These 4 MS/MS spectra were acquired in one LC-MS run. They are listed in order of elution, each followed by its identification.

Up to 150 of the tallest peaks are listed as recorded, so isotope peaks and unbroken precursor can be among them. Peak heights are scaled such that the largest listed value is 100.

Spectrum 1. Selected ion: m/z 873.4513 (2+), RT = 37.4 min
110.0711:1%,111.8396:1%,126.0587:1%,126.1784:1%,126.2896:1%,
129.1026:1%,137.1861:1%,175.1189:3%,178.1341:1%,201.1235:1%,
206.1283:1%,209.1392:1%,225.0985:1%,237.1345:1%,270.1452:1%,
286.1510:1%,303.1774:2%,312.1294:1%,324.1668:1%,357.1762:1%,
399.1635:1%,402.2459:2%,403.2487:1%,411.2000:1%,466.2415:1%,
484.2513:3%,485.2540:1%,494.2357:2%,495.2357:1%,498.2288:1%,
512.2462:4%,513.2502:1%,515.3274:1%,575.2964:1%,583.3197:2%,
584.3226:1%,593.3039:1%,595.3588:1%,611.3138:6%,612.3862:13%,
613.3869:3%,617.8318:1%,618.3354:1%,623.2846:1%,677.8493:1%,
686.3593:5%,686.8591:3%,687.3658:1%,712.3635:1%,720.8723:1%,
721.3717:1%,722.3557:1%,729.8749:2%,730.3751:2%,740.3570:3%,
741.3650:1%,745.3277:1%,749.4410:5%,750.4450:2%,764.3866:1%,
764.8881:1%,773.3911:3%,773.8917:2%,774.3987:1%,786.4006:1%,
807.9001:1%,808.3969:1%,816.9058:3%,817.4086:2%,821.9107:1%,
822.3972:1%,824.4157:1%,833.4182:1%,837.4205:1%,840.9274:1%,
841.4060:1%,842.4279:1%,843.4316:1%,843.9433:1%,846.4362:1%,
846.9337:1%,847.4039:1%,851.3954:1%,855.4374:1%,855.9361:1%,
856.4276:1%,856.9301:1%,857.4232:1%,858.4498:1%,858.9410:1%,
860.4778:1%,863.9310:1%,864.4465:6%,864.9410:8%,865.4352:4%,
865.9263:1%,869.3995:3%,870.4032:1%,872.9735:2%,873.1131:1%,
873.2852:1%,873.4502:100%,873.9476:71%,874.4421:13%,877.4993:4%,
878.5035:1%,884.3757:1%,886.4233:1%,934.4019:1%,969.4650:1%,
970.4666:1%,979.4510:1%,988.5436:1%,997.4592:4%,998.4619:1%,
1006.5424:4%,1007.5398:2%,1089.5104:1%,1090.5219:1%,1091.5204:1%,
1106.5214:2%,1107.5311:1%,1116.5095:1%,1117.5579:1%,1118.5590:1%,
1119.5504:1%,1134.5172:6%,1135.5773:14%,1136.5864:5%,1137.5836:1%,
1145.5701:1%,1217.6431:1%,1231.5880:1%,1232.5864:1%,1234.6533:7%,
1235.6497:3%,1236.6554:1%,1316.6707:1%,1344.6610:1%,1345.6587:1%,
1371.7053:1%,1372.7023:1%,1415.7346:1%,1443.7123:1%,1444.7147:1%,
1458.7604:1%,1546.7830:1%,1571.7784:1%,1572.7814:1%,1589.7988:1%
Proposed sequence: LSSSHVEEQHPIVQR [99%]
Molecular formula: C74H120N24O25
Precursor neutral mass: 1744.888 Da
Residues whose order the peaks leave open: none
Identified fragments: H immonium (110.0711), y1 (175.1189), b2 (201.1235), internal HV-28 (209.1392), internal SH (225.0985), internal HV (237.1345), b3-18 (270.1452), y2-17 (286.1510), y2 (303.1774), internal SSH (312.1294), internal SHV (324.1668), b4-18 (357.1762), internal SSSH (399.1635), y3 (402.2459), y3 iso1 (403.2487), internal SSHV (411.2000), a5 (484.2513), a5 iso1 (485.2540), b5-18 (494.2357), b5-18 iso1 (495.2357), b5 (512.2462), b5 iso1 (513.2502), y4 (515.3274), a6 (583.3197), a6 iso1 (584.3226), b6-18 (593.3039), y5-17 (595.3588), b6 (611.3138), y5 (612.3862), y5 iso1 (613.3869), y10^2 (617.8318), y10^2 iso1 (618.3354), y11-17^2 (677.8493), y11^2 (686.3593), y11^2 iso1 (686.8591), y11^2 iso2 (687.3658), a7 (712.3635), y12-18^2 (720.8723), y12-18^2 iso1 (721.3717), y12^2 (729.8749), y12^2 iso1 (730.3751), b7 (740.3570), b7 iso1 (741.3650), y6 (749.4410), y6 iso1 (750.4450), y13-18^2 (764.3866), y13-18^2 iso1 (764.8881), y13^2 (773.3911), y13^2 iso1 (773.8917), y13^2 iso2 (774.3987), b14^2 (786.4006), y14-18^2 (807.9001), y14-17^2 (808.3969), y14^2 (816.9058), y14^2 iso1 (817.4086), a8 (841.4060), b8-18 (851.3954), y7-17 (860.4778), p-18^2 (864.4465), p-17^2 (864.9410), p-17^2 iso1 (865.4352), b8 (869.3995), b8 iso1 (870.4032), p^2 (873.4502), p^2 iso1 (873.9476), p^2 iso2 (874.4421), y7 (877.4993), y7 iso1 (878.5035), a9 (969.4650), a9 iso1 (970.4666), b9-18 (979.4510), b9 (997.4592), b9 iso1 (998.4619), y8 (1006.5424), y8 iso1 (1007.5398), a10 (1106.5214), a10 iso1 (1107.5311), b10-18 (1116.5095), b10 (1134.5172), y9 (1135.5773), y9 iso1 (1136.5864), y9 iso2 (1137.5836), y10 (1234.6533), y10 iso1 (1235.6497), y10 iso2 (1236.6554), b12 (1344.6610), b12 iso1 (1345.6587), y11 (1371.7053), y11 iso1 (1372.7023), a13 (1415.7346), b13 (1443.7123), b13 iso1 (1444.7147), b14 (1571.7784), b14 iso1 (1572.7814)

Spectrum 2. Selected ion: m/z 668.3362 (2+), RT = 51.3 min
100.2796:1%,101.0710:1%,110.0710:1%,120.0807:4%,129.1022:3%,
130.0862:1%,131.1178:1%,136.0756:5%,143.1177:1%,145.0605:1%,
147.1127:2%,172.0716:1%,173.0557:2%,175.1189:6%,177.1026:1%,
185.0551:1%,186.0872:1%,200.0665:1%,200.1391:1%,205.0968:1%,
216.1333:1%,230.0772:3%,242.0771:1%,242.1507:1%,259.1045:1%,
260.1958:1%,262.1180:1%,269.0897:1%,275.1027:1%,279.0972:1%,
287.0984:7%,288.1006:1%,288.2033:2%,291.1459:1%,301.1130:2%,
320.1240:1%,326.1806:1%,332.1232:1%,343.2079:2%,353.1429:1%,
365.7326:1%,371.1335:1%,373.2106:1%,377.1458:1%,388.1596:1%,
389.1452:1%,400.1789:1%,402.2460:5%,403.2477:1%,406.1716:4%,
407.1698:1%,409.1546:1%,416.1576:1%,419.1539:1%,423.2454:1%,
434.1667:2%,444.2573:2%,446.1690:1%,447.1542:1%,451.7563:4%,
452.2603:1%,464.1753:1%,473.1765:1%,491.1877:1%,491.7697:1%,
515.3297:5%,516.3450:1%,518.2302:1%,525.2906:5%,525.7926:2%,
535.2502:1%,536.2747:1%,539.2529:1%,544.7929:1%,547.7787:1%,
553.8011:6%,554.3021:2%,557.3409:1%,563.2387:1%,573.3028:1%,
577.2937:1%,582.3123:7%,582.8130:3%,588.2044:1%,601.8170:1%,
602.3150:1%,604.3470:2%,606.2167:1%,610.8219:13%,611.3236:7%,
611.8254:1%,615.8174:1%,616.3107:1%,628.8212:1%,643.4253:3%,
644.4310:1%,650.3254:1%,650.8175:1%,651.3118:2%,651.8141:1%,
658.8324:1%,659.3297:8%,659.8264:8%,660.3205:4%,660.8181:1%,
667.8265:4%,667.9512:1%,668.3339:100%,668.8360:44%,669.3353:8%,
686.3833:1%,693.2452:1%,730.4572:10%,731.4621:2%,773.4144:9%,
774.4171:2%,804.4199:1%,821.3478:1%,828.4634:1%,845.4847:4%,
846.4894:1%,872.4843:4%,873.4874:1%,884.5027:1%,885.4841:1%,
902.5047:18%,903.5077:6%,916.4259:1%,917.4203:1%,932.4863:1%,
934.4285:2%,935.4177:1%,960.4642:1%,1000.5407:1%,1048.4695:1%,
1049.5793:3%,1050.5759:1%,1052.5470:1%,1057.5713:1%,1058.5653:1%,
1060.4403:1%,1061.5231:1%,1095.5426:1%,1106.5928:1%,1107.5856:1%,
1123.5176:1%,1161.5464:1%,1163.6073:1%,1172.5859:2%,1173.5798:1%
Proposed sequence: DGGGFGDSKINIR [99%]
Molecular formula: C56H90N18O20
Precursor neutral mass: 1334.658 Da
Residues whose order the peaks leave open: none
Identified fragments: F immonium (120.0807), a2 (145.0605), internal GGG (172.0716), b2 (173.0557), y1 (175.1189), internal GF-28 (177.1026), internal GF (205.0968), internal SK (216.1333), b3 (230.0772), a4 (259.1045), internal GGF (262.1180), b4-18 (269.0897), b4 (287.0984), b4 iso1 (288.1006), y2 (288.2033), internal FGD (320.1240), y6^2 (365.7326), internal GFGD (377.1458), y3 (402.2460), y3 iso1 (403.2477), a5 (406.1716), b5-18 (416.1576), y7^2 (423.2454), b5 (434.1667), y8^2 (451.7563), y8^2 iso1 (452.2603), b6-18 (473.1765), b6 (491.1877), y4 (515.3297), y9^2 (525.2906), y9^2 iso1 (525.7926), y10-18^2 (544.7929), y10^2 (553.8011), y10^2 iso1 (554.3021), y11-18^2 (573.3028), y11^2 (582.3123), y11^2 iso1 (582.8130), b7-18 (588.2044), y12-18^2 (601.8170), y12-18^2 iso1 (602.3150), b7 (606.2167), y12^2 (610.8219), y12^2 iso1 (611.3236), y12^2 iso2 (611.8254), y5 (643.4253), y5 iso1 (644.4310), p-18^2 (659.3297), p-17^2 (659.8264), p^2 (668.3339), p^2 iso1 (668.8360), p^2 iso2 (669.3353), b8 (693.2452), y6 (730.4572), y6 iso1 (731.4621), b9 (821.3478), y7-17 (828.4634), y7 (845.4847), y7 iso1 (846.4894), y8-18 (884.5027), y8-17 (885.4841), y8 (902.5047), y8 iso1 (903.5077), b10 (934.4285), b11 (1048.4695), y9 (1049.5793), y9 iso1 (1050.5759), y10 (1106.5928), b12 (1161.5464), y11 (1163.6073)

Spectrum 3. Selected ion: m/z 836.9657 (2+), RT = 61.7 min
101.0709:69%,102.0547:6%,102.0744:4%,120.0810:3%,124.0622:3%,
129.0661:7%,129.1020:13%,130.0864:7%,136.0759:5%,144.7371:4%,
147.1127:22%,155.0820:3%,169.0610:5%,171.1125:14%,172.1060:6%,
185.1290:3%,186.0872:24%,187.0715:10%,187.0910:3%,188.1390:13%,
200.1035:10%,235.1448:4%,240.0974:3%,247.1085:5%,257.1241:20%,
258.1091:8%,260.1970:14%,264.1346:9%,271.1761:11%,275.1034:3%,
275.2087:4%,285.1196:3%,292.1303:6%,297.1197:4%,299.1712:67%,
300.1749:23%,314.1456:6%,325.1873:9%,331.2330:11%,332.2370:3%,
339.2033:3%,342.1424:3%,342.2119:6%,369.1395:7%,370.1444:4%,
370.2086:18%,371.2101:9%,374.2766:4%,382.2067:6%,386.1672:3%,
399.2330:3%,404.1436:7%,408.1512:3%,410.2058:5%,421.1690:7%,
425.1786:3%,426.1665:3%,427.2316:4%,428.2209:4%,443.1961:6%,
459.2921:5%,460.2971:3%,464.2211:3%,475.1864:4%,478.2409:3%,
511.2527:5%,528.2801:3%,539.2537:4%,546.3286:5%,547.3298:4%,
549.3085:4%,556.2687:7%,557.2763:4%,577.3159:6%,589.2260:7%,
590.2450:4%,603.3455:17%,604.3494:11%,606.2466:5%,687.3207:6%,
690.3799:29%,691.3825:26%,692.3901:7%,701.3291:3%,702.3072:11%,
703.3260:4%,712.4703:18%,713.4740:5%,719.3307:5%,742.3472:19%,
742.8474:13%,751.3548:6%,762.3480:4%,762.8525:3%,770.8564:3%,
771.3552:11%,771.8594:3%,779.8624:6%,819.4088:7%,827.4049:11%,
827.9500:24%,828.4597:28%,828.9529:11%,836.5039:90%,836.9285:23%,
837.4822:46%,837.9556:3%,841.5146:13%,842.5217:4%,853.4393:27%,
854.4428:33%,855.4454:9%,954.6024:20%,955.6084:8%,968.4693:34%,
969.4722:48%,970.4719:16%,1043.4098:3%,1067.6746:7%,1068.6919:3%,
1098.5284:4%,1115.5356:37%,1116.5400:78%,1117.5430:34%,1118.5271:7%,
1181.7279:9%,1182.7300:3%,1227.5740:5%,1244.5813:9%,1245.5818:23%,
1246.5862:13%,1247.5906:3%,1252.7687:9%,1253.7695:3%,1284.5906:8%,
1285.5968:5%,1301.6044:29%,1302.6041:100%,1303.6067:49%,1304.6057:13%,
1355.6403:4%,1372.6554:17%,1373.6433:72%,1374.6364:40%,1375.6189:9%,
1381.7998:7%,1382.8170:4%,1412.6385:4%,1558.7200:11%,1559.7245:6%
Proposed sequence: QYEANIIEPLQVKK [99%]
Molecular formula: C76H125N19O23
Precursor neutral mass: 1671.917 Da
Residues whose order the peaks leave open: Q1-Y2, P9-Q11
Identified fragments: a1 (101.0709), E immonium (102.0547), a1 iso1 (102.0744), y1-18 (129.1020), y1-17 (130.0864), Y immonium (136.0759), y1 (147.1127), a2 (264.1346), b2-17 (275.1034), y2 (275.2087), b2 (292.1303), internal PLQ (339.2033), y3 (374.2766), b3-17 (404.1436), b3 (421.1690), b4-17 (475.1864), b5-17 (589.2260), b5 (606.2466), b6-18 (701.3291), b6-17 (702.3072), y6 (712.4703), y6 iso1 (713.4740), b6 (719.3307), p-18^2 (827.9500), p-17^2 (828.4597), y7 (841.5146), y7 iso1 (842.5217), y8 (954.6024), y8 iso1 (955.6084), y9 (1067.6746), y10 (1181.7279), y10 iso1 (1182.7300), y11 (1252.7687), y11 iso1 (1253.7695), y12 (1381.7998)
Apparently also in the isolation window: IGQAGEFDYSGSQALK, charge 2, m/z 835.90; its peaks: b2 (171.1125), y2 (260.1970), b3 (299.1712), y3 (331.2330), b4 (370.2086), b5 (427.2316), y4 (459.2921), y5 (546.3286), b6 (556.2687), y6 (603.3455), y7 (690.3799), y8 (853.4393), y9 (968.4693), y10 (1115.5356), y11 (1244.5813), y12 (1301.6044)

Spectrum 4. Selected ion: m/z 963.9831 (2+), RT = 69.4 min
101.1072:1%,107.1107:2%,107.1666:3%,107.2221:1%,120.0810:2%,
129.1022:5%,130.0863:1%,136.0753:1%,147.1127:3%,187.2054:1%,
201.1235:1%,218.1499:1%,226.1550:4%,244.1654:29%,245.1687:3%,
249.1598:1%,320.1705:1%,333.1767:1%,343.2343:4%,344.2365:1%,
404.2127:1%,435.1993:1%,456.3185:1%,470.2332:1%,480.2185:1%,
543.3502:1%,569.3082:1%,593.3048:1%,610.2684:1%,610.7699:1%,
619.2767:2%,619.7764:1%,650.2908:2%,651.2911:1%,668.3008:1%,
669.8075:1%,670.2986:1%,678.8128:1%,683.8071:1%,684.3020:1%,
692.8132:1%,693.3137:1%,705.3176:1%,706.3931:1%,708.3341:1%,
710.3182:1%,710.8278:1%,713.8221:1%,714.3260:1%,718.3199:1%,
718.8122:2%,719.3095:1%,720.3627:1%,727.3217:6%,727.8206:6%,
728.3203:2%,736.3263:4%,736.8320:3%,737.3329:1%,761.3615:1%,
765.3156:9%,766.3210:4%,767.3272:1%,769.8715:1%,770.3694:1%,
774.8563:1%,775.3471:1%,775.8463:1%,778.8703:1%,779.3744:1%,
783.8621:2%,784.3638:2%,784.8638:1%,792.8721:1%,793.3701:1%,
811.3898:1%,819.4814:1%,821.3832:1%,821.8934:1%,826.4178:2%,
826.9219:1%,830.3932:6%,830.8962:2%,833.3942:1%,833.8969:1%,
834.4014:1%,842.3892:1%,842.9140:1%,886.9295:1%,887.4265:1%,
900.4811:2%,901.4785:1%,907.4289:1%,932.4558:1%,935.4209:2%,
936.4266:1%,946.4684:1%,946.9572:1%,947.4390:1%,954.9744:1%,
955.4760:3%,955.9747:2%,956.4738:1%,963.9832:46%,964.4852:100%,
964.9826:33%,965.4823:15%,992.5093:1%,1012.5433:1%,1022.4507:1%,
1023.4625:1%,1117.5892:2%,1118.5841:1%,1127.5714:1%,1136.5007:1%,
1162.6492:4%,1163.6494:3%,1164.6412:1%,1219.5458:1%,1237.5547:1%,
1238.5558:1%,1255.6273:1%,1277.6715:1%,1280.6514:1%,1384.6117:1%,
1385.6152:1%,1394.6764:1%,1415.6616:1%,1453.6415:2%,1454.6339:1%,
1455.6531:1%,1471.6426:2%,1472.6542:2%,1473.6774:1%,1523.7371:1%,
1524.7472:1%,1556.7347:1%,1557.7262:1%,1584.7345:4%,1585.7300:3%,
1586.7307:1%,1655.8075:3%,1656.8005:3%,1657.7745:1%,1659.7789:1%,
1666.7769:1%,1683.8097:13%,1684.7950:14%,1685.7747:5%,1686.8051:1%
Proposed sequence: YRDSQDGISNTFSIVPK [99%]
Molecular formula: C84H131N23O29
Precursor neutral mass: 1925.952 Da
Residues whose order the peaks leave open: Y1-R2, S4-Q5, G7-I8
Identified fragments: K immonium (101.1072), F immonium (120.0810), y1-18 (129.1022), y1-17 (130.0863), Y immonium (136.0753), y1 (147.1127), internal IS (201.1235), y2-18 (226.1550), y2 (244.1654), y2 iso1 (245.1687), b2 (320.1705), y3 (343.2343), y3 iso1 (344.2365), b3 (435.1993), y4 (456.3185), y5 (543.3502), b11-18^2 (610.2684), b11-18^2 iso1 (610.7699), b11^2 (619.2767), b11^2 iso1 (619.7764), b5 (650.2908), b5 iso1 (651.2911), b12-18^2 (683.8071), b12-17^2 (684.3020), b12^2 (692.8132), b12^2 iso1 (693.3137), b13-18^2 (727.3217), b13-18^2 iso1 (727.8206), b13-18^2 iso2 (728.3203), b13^2 (736.3263), b13^2 iso1 (736.8320), b13^2 iso2 (737.3329), b6 (765.3156), b6 iso1 (766.3210), b6 iso2 (767.3272), b14-18^2 (783.8621), b14-17^2 (784.3638), b14-17^2 iso1 (784.8638), b14^2 (792.8721), b14^2 iso1 (793.3701), b15-18^2 (833.3942), b15-17^2 (833.8969), b15-17^2 iso1 (834.4014), a8 (907.4289), b8 (935.4209), b8 iso1 (936.4266), p-18^2 (954.9744), p-17^2 (955.4760), p-17^2 iso1 (955.9747), p-17^2 iso2 (956.4738), p^2 (963.9832), p^2 iso1 (964.4852), p^2 iso2 (964.9826), p^2 iso3 (965.4823), b9 (1022.4507), b9 iso1 (1023.4625), b10 (1136.5007), y11 (1162.6492), y11 iso1 (1163.6494), b11-18 (1219.5458), b11 (1237.5547), b11 iso1 (1238.5558), y12 (1277.6715), b12 (1384.6117), b12 iso1 (1385.6152), b13-18 (1453.6415), b13-18 iso1 (1454.6339), b13 (1471.6426), b13 iso1 (1472.6542), a14 (1556.7347), a14 iso1 (1557.7262), b14 (1584.7345), b14 iso1 (1585.7300), b14 iso2 (1586.7307), a15 (1655.8075), a15 iso1 (1656.8005), b15-17 (1666.7769), b15 (1683.8097)
Apparently also in the isolation window: YIKENYPDQFIIADAK, charge 2, m/z 964.49; its peaks: y2 (218.1499), y3 (333.1767), y4 (404.2127), y10 (1117.5892), y11 (1280.6514), y13 (1523.7371)

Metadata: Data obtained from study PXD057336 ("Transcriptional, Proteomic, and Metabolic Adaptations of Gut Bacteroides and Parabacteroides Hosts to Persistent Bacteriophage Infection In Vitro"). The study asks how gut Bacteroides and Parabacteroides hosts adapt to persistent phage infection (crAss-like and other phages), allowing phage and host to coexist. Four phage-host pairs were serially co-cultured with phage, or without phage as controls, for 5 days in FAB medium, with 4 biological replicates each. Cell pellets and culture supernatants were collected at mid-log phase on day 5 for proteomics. The protein sample was treated with trypsin for digestion. MS2 spectra: HCD, acquired on Orbitrap Exploris 480.